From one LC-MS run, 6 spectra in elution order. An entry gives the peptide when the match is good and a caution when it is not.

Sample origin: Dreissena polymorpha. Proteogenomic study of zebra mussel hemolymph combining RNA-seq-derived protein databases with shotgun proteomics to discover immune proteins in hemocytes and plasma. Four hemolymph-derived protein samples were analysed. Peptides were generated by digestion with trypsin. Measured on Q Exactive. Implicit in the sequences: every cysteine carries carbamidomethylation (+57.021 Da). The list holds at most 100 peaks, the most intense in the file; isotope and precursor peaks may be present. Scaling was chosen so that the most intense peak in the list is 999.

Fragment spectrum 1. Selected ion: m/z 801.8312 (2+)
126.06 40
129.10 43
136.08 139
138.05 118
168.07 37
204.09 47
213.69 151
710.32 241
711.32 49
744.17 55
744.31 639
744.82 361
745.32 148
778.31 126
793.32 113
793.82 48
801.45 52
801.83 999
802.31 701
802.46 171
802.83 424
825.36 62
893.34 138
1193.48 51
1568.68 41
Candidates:
* DGGYGGRDDGYGGSGGR, 0.60
* something unlisted, 0.40
Identified fragments:
m/z 136.08: imm Y
m/z 710.32: y8
m/z 744.31: y16++
m/z 744.82: y16++ iso1
m/z 745.32: y16++ iso2
m/z 778.31: b8
m/z 793.32: parent-NH3++
m/z 793.82: parent-NH3++ iso1
m/z 801.83: parent++
m/z 825.36: y9
m/z 893.34: b9
m/z 1193.48: y13-NH3

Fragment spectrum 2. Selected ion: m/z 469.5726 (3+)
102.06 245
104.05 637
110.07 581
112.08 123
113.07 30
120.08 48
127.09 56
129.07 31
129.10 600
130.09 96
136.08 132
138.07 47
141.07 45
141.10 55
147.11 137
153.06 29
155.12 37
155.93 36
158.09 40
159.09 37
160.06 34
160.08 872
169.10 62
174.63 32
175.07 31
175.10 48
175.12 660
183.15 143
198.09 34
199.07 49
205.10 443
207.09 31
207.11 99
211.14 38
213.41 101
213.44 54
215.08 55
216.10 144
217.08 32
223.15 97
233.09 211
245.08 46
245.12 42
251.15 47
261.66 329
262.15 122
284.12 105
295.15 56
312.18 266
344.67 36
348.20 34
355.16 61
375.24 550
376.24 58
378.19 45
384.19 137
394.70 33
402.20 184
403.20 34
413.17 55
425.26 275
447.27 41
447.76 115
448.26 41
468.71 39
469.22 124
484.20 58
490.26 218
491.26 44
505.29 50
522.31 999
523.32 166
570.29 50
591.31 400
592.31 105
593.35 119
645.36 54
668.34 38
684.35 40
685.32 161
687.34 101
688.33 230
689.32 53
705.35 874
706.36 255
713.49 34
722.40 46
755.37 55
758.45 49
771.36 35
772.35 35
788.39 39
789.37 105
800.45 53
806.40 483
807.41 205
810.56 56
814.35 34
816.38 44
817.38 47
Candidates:
* DSKAPADEAPIHR, 0.99
Identified fragments:
m/z 102.06: imm E
m/z 110.07: imm H
m/z 158.09: y1-NH3
m/z 175.07: a2
m/z 175.12: y1
m/z 261.66: y4++
m/z 284.12: int PAD
m/z 295.15: y2-NH3
m/z 312.18: y2
m/z 348.20: int PIH
m/z 355.16: int APAD
m/z 384.19: b4-H2O
m/z 402.20: b4
m/z 403.20: b4 iso1
m/z 413.17: int PADE
m/z 425.26: y3
m/z 484.20: int PADEA
m/z 505.29: y4-NH3
m/z 522.31: y4
m/z 523.32: y4 iso1
m/z 570.29: b6
m/z 593.35: y5
m/z 685.32: b7
m/z 722.40: y6
m/z 814.35: b8

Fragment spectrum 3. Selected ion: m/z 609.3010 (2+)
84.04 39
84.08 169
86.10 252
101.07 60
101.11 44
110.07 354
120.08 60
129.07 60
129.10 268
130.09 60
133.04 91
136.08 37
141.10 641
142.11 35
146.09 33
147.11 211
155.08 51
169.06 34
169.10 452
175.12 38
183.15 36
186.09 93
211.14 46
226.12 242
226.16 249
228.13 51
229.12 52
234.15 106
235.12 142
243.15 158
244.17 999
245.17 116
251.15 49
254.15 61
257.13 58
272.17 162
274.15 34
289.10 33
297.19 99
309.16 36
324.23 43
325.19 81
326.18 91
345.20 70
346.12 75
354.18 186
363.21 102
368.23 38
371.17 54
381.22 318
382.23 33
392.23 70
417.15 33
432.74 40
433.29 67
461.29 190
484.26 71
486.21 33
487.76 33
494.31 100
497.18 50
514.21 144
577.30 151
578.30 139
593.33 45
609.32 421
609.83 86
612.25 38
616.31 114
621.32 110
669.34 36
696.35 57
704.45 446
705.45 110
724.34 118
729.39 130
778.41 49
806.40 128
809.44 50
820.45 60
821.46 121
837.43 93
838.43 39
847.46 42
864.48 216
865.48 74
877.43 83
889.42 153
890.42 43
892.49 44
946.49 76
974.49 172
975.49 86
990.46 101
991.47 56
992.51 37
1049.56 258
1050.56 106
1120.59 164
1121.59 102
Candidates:
* GGLTCLNTEPR, 0.90
Identified fragments:
m/z 84.04: imm E-H2O
m/z 86.10: imm L/I
m/z 133.04: imm C(cam)
m/z 175.12: y1
m/z 228.13: b3
m/z 272.17: y2
m/z 616.31: y5
m/z 729.39: y6
m/z 889.42: y7
m/z 890.42: y7 iso1
m/z 990.46: y8
m/z 991.47: y8 iso1

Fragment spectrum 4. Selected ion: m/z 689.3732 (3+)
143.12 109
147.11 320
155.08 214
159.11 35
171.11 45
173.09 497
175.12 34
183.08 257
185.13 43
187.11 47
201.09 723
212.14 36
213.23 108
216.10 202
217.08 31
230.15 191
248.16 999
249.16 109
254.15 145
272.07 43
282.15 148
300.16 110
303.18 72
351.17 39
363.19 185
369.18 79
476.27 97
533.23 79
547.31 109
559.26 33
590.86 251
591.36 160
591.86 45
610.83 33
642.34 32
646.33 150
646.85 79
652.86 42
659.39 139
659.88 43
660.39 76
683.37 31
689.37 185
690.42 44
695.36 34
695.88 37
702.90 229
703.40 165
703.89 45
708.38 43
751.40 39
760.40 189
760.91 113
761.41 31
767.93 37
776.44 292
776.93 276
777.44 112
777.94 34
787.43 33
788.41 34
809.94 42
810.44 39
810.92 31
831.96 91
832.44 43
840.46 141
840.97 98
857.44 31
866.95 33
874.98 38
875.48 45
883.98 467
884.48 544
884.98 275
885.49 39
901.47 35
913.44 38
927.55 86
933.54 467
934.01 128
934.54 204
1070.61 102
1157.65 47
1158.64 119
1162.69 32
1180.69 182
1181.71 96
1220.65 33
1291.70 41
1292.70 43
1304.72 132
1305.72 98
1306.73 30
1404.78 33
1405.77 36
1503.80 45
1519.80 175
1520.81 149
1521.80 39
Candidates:
* EAVSQFSHPRPVAIALDTK, 0.99
Identified fragments:
m/z 143.12: int AV-CO
m/z 147.11: y1
m/z 159.11: int VS-CO
m/z 171.11: int AV
m/z 173.09: a2
m/z 183.08: b2-H2O
m/z 185.13: int AI
m/z 187.11: int VS
m/z 201.09: b2
m/z 216.10: int SQ
m/z 217.08: int DT
m/z 230.15: y2-H2O
m/z 248.16: y2
m/z 249.16: y2 iso1
m/z 282.15: b3-H2O
m/z 300.16: b3
m/z 363.19: y3
m/z 369.18: b4-H2O
m/z 476.27: y4
m/z 547.31: y5
m/z 590.86: y11++
m/z 591.36: y11++ iso1
m/z 591.86: y11++ iso2
m/z 659.39: y12++
m/z 683.37: parent-H2O+++
m/z 689.37: parent+++
m/z 695.36: b13-NH3++
m/z 702.90: y13++
m/z 703.40: y13++ iso1
m/z 751.40: b14-H2O++
m/z 760.40: b14++
m/z 767.93: y14-NH3++
m/z 776.44: y14++
m/z 776.93: y14++ iso1
m/z 777.44: y14++ iso2
m/z 777.94: y14++ iso3
m/z 831.96: y15-NH3++
m/z 840.46: y15++
m/z 874.98: y16-H2O++
m/z 875.48: y16-NH3++
m/z 883.98: y16++
m/z 884.48: y16++ iso1
m/z 884.98: y16++ iso2
m/z 901.47: b17-NH3++
m/z 927.55: y9
m/z 1162.69: y11-H2O
m/z 1180.69: y11
m/z 1404.78: y13
m/z 1405.77: y13 iso1
m/z 1519.80: b14

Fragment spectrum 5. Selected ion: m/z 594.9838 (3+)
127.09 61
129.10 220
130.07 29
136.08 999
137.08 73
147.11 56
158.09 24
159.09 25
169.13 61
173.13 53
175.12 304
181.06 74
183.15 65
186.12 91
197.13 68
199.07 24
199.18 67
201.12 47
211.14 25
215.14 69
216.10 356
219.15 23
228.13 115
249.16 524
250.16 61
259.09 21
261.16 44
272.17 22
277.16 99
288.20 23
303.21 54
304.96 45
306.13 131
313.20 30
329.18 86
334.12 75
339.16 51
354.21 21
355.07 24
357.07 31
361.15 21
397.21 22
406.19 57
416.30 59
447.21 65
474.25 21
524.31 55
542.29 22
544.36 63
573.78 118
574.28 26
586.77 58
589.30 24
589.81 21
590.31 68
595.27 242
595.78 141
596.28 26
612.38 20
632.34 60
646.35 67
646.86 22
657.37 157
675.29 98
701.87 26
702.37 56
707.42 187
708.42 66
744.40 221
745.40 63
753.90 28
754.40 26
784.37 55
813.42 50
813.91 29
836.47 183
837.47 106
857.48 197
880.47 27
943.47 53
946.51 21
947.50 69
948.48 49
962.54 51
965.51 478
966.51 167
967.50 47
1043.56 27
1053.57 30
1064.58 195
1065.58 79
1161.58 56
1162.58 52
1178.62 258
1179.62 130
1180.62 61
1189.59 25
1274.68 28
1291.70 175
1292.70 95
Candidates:
* LYSQLNVEEYQLKR, 0.99
Identified fragments:
m/z 136.08: imm Y
m/z 137.08: imm Y iso1
m/z 158.09: y1-NH3
m/z 175.12: y1
m/z 216.10: int SQ
m/z 228.13: int LN
m/z 249.16: a2
m/z 250.16: a2 iso1
m/z 259.09: int EE
m/z 277.16: b2
m/z 303.21: y2
m/z 329.18: int SQL
m/z 354.21: y5++
m/z 416.30: y3
m/z 474.25: y7-H2O++
m/z 544.36: y4
m/z 589.81: y9++
m/z 646.35: y10++
m/z 646.86: y10++ iso1
m/z 701.87: y11-NH3++
m/z 707.42: y5
m/z 708.42: y5 iso1
m/z 753.90: y12++
m/z 754.40: y12++ iso1
m/z 836.47: y6
m/z 837.47: y6 iso1
m/z 947.50: b8
m/z 948.48: y7-NH3
m/z 965.51: y7
m/z 966.51: y7 iso1
m/z 1064.58: y8
m/z 1065.58: y8 iso1
m/z 1161.58: y9-NH3
m/z 1162.58: y9-NH3 iso1
m/z 1178.62: y9
m/z 1179.62: y9 iso1
m/z 1180.62: y9 iso2
m/z 1274.68: y10-NH3
m/z 1291.70: y10
m/z 1292.70: y10 iso1

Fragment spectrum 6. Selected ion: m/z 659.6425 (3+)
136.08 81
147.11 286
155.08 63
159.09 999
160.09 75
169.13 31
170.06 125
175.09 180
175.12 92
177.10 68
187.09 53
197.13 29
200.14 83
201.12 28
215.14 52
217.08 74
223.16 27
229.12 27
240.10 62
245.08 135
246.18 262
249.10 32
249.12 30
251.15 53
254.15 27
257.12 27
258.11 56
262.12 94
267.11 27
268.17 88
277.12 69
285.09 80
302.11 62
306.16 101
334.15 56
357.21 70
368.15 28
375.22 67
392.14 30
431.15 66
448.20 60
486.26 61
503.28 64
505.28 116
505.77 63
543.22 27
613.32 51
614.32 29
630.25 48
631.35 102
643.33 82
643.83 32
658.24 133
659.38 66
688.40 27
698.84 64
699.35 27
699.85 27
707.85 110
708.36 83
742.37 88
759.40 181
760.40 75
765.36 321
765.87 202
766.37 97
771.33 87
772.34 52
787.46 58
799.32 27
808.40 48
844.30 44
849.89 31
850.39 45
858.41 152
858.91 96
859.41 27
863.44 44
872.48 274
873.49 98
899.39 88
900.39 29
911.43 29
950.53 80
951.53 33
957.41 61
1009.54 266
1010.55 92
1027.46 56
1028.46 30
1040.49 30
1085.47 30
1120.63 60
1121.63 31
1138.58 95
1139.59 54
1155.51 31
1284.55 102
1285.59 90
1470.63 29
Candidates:
* GGFWDEFEHLQQQEVK, 0.99
Identified fragments:
m/z 147.11: y1
m/z 159.09: imm W
m/z 160.09: imm W iso1
m/z 201.12: int EV-CO
m/z 217.08: int DE-CO
m/z 223.16: int HL-CO
m/z 229.12: int EV
m/z 240.10: int QE-H2O
m/z 245.08: int DE
m/z 246.18: y2
m/z 249.10: int EH-H2O
m/z 249.12: int EF-CO
m/z 251.15: int HL
m/z 257.12: int QQ
m/z 258.11: int QE
m/z 262.12: b3
m/z 267.11: int EH
m/z 277.12: int EF
m/z 302.11: int WD
m/z 306.16: int FW-CO
m/z 334.15: int FW
m/z 357.21: y3-H2O
m/z 375.22: y3
m/z 392.14: int DEF
m/z 431.15: int WDE
m/z 448.20: b4
m/z 486.26: y4-NH3
m/z 503.28: y4
m/z 505.28: y8++
m/z 505.77: y8++ iso1
m/z 543.22: int EFEH
m/z 613.32: y5-H2O
m/z 614.32: y5-NH3
m/z 631.35: y5
m/z 643.33: y10++
m/z 698.84: y11-H2O++
m/z 699.35: y11-H2O++ iso1
m/z 699.85: y11-H2O++ iso2
m/z 707.85: y11++
m/z 708.36: y11++ iso1
m/z 742.37: y6-NH3
m/z 759.40: y6
m/z 765.36: y12++
m/z 765.87: y12++ iso1
m/z 766.37: y12++ iso2
m/z 849.89: y13-NH3++
m/z 850.39: y13-NH3++ iso1
m/z 858.41: y13++
m/z 858.91: y13++ iso1
m/z 859.41: y13++ iso2
m/z 872.48: y7
m/z 873.49: y7 iso1
m/z 1009.54: y8
m/z 1010.55: y8 iso1
m/z 1138.58: y9
m/z 1139.59: y9 iso1